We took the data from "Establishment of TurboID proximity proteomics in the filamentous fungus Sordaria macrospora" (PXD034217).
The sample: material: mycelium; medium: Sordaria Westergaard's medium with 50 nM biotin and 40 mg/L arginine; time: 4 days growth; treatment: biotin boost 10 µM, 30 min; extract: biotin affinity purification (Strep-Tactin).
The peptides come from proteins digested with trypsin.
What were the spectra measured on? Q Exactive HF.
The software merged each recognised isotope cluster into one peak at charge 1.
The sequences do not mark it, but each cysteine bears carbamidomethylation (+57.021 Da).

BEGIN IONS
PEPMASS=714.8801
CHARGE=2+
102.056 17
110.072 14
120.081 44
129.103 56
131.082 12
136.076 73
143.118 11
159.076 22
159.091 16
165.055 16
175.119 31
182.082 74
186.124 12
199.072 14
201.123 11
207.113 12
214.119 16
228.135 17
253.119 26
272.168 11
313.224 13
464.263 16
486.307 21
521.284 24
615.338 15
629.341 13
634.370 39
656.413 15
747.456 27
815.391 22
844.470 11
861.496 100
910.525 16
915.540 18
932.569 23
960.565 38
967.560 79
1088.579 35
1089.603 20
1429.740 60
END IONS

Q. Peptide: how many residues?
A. A total of 13 residues.

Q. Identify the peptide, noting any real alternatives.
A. VNIHGILNVESAY
Conf.: very strong, 99%

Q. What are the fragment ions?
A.
861.496	b8
182.082	y1
136.076	immonium Y
634.370	b6
960.565	b9
747.456	b7
253.119	y2
521.284	b5
932.569	a9
159.076	internal SA
1089.603	b10
228.135	internal NI
102.056	immonium E
214.119	b2
464.263	b4
615.338	b12-H2O²⁺
110.072	immonium H
131.082	internal SA-CO
186.124	a2
844.470	b8-NH3

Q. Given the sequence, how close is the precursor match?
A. theoretical_mz=714.8777; error=+3.3 ppm.